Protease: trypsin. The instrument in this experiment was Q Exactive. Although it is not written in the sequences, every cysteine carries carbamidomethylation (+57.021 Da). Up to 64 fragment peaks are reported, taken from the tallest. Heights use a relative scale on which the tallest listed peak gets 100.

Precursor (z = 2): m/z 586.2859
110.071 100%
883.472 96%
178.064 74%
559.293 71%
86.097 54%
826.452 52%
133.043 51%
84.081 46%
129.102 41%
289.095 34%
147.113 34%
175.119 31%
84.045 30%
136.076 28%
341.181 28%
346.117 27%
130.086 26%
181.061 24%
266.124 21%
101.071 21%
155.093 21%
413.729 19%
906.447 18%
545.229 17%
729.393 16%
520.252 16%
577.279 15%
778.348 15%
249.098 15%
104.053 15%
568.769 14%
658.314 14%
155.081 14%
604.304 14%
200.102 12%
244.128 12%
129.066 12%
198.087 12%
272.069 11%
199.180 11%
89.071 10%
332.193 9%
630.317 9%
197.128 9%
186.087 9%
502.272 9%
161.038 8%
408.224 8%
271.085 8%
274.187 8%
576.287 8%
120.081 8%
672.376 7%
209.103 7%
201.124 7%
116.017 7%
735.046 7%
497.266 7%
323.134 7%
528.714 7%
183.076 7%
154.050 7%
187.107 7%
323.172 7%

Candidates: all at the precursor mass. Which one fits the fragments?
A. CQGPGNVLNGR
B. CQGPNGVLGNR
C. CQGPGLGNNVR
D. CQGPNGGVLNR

Selected: C, CQGPGLGNNVR. In terms of matched b and y ions, the counts are 8 for A, 7 for B, 11 for C and 7 for D.

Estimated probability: 0.99
Fragment annotation:
883.47 y9
559.29 y5
86.10 Imm-L/I
826.45 y8
133.04 a1
289.10 b2
175.12 y1
84.05 Imm-Q-NH3
346.12 b3
101.07 Imm-Q
413.73 y8^2
729.39 y7
577.28 precursor-H2O^2
272.07 b2-NH3
502.27 y4
271.09 b2-H2O
274.19 y2
672.38 y6